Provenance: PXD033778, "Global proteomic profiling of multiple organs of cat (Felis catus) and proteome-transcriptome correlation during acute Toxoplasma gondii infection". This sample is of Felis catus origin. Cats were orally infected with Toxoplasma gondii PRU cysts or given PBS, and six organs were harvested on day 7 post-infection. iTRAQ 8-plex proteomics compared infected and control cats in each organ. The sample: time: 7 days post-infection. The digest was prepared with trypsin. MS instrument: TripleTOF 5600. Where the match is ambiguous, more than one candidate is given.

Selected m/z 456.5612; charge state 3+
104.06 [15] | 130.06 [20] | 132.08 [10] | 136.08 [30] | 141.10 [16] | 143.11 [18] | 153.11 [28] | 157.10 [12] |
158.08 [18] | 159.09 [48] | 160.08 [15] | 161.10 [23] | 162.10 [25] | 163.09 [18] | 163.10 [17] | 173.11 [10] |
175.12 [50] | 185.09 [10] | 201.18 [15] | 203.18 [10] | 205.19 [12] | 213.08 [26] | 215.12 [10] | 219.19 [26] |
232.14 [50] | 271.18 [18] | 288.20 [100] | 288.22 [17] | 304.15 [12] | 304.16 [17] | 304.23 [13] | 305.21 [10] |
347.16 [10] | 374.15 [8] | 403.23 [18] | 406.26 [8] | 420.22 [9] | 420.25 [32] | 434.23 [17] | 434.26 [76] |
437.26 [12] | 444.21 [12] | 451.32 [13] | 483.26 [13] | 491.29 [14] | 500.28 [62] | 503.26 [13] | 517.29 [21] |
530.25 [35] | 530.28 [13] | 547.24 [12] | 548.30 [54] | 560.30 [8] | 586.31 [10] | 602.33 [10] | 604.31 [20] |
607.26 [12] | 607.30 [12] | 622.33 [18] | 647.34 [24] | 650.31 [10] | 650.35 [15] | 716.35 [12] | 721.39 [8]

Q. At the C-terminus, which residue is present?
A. That is arginine (R).

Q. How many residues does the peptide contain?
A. It contains 9 residues.

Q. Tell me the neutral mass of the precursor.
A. It is 1366.662 Da, since (m/z − 1.00728) × 3 gives that value.

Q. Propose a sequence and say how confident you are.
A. [+304.2054]-ETSMDPDLR
Match confidence: 0.99

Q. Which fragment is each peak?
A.
- 175.12: y1
- 288.20: y2
- 403.23: y3
- 500.28: y4
- 434.26: b1
- 622.33: b3
- 271.18: y2-NH3
- 483.26: y4-NH3
- 517.29: b2-H2O
- 604.31: b3-H2O
- 406.26: a1

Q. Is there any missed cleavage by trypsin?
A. Zero.

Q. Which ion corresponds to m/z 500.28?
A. m/z 500.28 is labelled y4, which refers to the last 4 residues (PDLR), charge 1+.